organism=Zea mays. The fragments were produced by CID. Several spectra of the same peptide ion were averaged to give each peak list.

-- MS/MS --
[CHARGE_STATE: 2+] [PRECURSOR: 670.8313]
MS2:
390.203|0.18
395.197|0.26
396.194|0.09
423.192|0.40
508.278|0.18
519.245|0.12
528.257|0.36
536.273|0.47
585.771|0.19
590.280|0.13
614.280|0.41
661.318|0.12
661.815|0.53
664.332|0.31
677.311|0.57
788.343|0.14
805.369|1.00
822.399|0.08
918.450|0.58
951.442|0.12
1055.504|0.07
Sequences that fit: {"IGDHLQSAESQR": "very high, 99%"}
Order not shown by the fragments: S10-R12
Assignments: [(390.203, "y3"), (519.245, "y4"), (590.280, "y5"), (677.311, "y6"), (805.369, "y7"), (918.450, "y8"), (1055.504, "y9"), (528.257, "y9^2"), (585.771, "y10^2"), (614.280, "y11^2"), (423.192, "b4"), (536.273, "b5"), (664.332, "b6"), (822.399, "b8"), (951.442, "b9"), (788.343, "y7-NH3"), (395.197, "a4"), (508.278, "a5"), (661.815, "p-H2O^2"), (396.194, "a4 M+1")]